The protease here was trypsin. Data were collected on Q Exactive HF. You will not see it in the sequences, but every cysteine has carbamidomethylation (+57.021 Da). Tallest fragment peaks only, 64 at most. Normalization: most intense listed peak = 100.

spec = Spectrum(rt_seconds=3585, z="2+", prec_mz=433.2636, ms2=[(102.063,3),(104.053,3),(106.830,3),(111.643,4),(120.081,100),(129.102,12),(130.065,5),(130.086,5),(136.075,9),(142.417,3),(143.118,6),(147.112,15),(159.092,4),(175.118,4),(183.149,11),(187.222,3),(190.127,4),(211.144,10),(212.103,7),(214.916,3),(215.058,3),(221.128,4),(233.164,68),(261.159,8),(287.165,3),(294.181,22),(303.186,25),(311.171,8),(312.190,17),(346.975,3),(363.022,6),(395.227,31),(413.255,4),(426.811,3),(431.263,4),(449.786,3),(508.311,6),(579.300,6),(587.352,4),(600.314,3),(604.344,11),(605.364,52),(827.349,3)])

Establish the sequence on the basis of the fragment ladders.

The precursor at m/z 433.2636, charge 2+, has a neutral mass of 864.513 Da.

y ladder, read from the C-terminal end, beginning with water plus a proton (19.018):
y1 147.112: +128.094 = K
y2 294.181: +147.069 = F
y3 395.227: +101.046 = T
y4 508.311: +113.084 = L/I
y5 605.364: +97.053 = P
From the last y ion to the whole peptide (MH+): 260.16 = a gap that fits F + L/I (order open)

So far the sequence reads <260.16>PLTFK, with masses in place of the unread parts. L = Leu or Ile.

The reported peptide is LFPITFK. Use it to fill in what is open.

260.16: LF, 260.152 by calculation
Calculated mass 864.511 Da; observed 864.513 Da.

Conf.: confident, 99%
Fragment matches: y1 (147.11); y2 (294.18); y3 (395.23); y4 (508.31); y5 (605.36); y5(2+) (303.19); b2 (261.16); y1-H2O (129.10); y1-NH3 (130.09); y5-H2O (587.35); a2 (233.16); internal PI-CO (183.15); internal PI (211.14); internal PIT (312.19); imm(F) (120.08)